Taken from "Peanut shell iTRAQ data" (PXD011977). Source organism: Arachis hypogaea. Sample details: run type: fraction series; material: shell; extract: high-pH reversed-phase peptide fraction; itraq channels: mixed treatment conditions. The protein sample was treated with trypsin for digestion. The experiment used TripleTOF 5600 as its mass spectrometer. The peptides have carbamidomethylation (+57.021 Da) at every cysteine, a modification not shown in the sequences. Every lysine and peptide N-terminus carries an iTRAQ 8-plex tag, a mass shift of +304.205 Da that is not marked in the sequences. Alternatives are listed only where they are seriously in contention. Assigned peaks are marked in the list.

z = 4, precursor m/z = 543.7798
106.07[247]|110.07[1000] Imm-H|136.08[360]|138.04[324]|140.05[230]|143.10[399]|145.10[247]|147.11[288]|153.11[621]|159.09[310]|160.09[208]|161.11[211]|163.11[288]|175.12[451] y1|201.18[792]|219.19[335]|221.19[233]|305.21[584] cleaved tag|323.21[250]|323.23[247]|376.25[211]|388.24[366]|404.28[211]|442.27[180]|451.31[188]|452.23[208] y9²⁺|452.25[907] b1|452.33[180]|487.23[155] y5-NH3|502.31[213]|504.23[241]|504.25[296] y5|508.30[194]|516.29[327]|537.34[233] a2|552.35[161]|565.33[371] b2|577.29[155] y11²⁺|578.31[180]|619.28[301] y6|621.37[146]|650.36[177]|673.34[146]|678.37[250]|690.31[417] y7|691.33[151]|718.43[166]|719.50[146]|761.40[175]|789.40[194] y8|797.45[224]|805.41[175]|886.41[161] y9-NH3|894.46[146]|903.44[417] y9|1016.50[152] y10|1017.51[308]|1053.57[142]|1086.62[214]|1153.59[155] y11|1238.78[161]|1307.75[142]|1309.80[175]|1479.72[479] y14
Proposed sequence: M[Oxidation]IQPQTHLNVADNSGAR (secure, 99%)
Chemical formula: C83[13C]7H150N29[15N]O30S; Precursor mass error: -7.3 ppm; Intensity explained: 37%; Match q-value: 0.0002; Neutral mass: 2171.090 Da; Residues whose order the peaks leave open: P4-T6, N13-A16